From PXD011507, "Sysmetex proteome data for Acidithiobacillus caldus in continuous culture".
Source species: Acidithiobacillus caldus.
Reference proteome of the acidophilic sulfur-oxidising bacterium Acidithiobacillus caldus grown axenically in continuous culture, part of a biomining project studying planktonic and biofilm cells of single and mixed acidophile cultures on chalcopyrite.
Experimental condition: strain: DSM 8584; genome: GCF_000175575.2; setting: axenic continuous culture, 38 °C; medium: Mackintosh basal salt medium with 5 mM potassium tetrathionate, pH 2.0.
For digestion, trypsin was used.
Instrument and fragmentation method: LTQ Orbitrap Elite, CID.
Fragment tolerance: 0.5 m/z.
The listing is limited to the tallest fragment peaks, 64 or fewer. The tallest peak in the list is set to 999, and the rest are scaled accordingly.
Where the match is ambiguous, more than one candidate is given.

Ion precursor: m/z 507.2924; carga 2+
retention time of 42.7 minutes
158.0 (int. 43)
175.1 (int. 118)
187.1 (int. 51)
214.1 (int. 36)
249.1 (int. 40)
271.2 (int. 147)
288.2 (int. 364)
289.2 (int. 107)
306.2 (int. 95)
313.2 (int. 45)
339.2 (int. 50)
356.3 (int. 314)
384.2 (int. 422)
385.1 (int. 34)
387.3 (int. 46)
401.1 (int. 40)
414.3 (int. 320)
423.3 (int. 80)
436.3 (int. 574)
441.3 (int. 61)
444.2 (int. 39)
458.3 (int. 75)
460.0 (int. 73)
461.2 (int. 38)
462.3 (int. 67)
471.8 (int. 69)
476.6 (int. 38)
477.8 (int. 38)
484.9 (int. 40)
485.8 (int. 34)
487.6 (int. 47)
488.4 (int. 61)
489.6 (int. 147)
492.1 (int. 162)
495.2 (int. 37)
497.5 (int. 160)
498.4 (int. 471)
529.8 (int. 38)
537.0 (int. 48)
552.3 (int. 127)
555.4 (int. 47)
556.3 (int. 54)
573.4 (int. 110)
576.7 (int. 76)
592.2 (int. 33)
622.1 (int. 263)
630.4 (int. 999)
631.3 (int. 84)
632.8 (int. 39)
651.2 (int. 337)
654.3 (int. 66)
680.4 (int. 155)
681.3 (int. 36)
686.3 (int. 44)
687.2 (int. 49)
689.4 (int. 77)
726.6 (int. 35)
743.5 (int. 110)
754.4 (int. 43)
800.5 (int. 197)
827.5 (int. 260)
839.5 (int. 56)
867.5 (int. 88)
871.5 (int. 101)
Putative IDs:
1) AAAGIGDGLLR | firm
Modifications: none | Molecular formula: C43H76N14O14 | Theoretical neutral mass: 1012.5665 Da | Error: +3.7 ppm | Explained intensity: 51% | Bonds covered: 9 of 10 | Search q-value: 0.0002 | Protein: O-succinylhomoserine sulfhydrylase (metZ, A0A1E7YMC9) | Position in protein: 365-375 | Protein's organism: Acidithiobacillus caldus | Neutral mass: 1012.570 Da | Order not fixed by the main ion series: G8-L9
What each peak is:
630.4,y6
436.3,y9²⁺
498.4,precursor-H2O²⁺
384.2,b5
288.2,y2
800.5,y8
271.2,b4
175.1,y1
743.5,y7
573.4,y5
871.5,y9
631.3,y6+i
423.3,b6-H2O
458.3,y4
471.8,y10²⁺
441.3,b6
839.5,b10
555.4,y5-H2O
158.0,y1-NH3
214.1,b3
385.1,b5+i